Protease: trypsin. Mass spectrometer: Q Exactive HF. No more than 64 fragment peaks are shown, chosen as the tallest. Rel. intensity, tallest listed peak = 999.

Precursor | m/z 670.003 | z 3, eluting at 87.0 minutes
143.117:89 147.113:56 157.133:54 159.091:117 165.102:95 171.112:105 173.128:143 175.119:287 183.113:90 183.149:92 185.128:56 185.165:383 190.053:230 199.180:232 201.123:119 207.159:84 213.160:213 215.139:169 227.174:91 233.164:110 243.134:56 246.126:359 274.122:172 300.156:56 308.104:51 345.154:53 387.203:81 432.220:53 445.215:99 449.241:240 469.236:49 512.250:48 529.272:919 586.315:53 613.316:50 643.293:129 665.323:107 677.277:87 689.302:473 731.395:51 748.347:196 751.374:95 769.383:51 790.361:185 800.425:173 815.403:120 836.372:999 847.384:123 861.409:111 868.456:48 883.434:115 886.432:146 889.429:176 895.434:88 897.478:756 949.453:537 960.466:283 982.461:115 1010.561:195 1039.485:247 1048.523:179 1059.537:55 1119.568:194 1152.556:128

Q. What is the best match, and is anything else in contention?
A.
- IVEDADFVAVLFC(+57.02)PGAER (prob. 99%)

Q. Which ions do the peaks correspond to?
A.
143.117 → VA-CO internal
171.112 → VA internal
175.119 → y1
185.165 → a2
213.160 → b2
308.104 → FC(+57.02) internal
345.154 → y6^2
432.220 → y4
512.250 → y5-NH3
529.272 → y5
643.293 → b6
689.302 → y6
790.361 → b7
836.372 → y7
889.429 → b8
949.453 → y8
960.466 → b9
1048.523 → y9
1059.537 → b10
1119.568 → y10